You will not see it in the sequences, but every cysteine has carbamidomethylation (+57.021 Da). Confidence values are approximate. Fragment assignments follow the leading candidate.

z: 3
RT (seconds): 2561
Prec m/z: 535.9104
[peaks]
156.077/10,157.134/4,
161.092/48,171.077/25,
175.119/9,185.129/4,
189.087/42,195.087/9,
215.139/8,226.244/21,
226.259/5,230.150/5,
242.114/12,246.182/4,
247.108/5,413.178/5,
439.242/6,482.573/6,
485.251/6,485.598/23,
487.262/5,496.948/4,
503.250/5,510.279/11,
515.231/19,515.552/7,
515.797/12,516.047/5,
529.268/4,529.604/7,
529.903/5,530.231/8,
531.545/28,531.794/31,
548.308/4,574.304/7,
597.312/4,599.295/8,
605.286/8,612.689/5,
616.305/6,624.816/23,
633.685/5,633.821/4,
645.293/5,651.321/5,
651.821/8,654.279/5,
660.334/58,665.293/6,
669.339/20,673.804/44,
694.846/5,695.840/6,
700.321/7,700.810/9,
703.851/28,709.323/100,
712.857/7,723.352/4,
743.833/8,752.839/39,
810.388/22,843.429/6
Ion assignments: 175.119 (y1); 485.251 (y3); 599.295 (y4); 810.388 (y6); 645.293 (y10++); 673.804 (y11++); 709.323 (y12++); 752.839 (y13++); 189.087 (b2); 624.816 (y11-H3PO4++); 665.293 (y11-NH3++); 660.334 (y12-H3PO4++); 700.321 (y12-H2O++); 700.810 (y12-NH3++); 703.851 (y13-H3PO4++); 743.833 (y13-H2O++); 171.077 (b2-H2O); 242.114 (b3-H2O); 161.092 (a2); 503.250 (prec-H3PO4+++); 529.903 (prec-H2O+++); 530.231 (prec-NH3+++)
Peptide candidates:
1. TSAGVRGS[Phospho]PNNYFR 99%
PTMs: phosphorylation on S8
Formula: C65H101N22O24P
Monoisotopic mass: 1604.7097 Da
Matched intensity: 59%
Bond coverage: 8 of 13
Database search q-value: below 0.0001
Protein: Protein SPIRAL1-like 3 (SP1L3, Q9S7P8)
Protein positions: 66-79
Protein's organism: Arabidopsis thaliana

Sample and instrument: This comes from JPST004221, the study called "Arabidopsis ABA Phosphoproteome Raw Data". Sample species: Arabidopsis thaliana. The sample: strain: Col-0; genotype: wild type; material: shoot; treatment: abscisic acid (ABA); dose: 50 µM; time: 90 min; extract: phosphopeptide enrichment (HAMMOC). Digestion was done with trypsin. The instrument in this experiment was Q Exactive; ions were fragmented by HCD.